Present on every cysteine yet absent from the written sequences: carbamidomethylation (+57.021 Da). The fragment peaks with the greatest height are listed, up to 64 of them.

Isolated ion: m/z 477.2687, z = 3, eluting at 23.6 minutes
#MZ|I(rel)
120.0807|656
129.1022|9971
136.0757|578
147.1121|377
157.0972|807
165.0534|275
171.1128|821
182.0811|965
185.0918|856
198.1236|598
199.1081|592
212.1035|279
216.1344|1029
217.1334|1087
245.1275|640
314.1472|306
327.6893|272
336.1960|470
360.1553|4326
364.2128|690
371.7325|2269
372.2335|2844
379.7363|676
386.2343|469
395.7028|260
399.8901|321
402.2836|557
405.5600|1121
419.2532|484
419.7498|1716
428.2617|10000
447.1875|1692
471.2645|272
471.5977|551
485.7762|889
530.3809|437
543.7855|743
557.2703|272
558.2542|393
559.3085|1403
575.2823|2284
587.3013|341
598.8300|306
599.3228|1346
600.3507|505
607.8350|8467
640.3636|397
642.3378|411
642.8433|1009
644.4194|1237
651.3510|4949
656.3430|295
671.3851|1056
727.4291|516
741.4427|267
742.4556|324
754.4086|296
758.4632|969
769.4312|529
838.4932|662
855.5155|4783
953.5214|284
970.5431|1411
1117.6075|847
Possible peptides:
1. KSPFDPNNKRVK | 0.99
Mods: none
Elemental formula: C63H104N20O18
Calculated monoisotopic mass: 1428.7837 Da
Share of listed intensity explained: 81%
Backbone bonds with an ion: 10 of 11
From protein: Sarcosine dehydrogenase, mitochondrial (SARDH, Q9UL12)
Ions assigned: y7^2 (428.2617) | y1-H2O (129.1022) | y10^2 (607.8350) | y11^2 (651.3510) | y7 (855.5155) | internal PFD (360.1553) | b5 (575.2823) | y7-NH3^2 (419.7498) | internal SPFD (447.1875) | y8 (970.5431) | y9^2 (559.3085) | y10-NH3^2 (599.3228) | y5 (644.4194) | y10^3 (405.5600) | internal PF-CO (217.1334) | b2 (216.1344) | y11-NH3^2 (642.8433) | y6 (758.4632) | y8^2 (485.7762) | internal SP (185.0918) | y9 (1117.6075) | b3^2 (157.0972) | y6^2 (379.7363) | y7-NH3 (838.4932) | Imm-F (120.0807) | internal PF (245.1275) | b2-H2O (198.1236) | b2-NH3 (199.1081) | y3 (402.2836) | precursor-NH3^3 (471.5977) | y4 (530.3809) | b5-NH3 (558.2542) | y1 (147.1121) | y10-H2O^2 (598.8300) | y8-NH3 (953.5214) | internal PN (212.1035) | b5-H2O (557.2703) | precursor-H2O^3 (471.2645) | y6-NH3 (741.4427)

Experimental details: The analysed material came from Homo sapiens. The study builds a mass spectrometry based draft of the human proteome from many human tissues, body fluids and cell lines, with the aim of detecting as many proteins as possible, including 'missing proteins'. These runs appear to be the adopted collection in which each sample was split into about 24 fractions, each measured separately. Ions fragmented via HCD.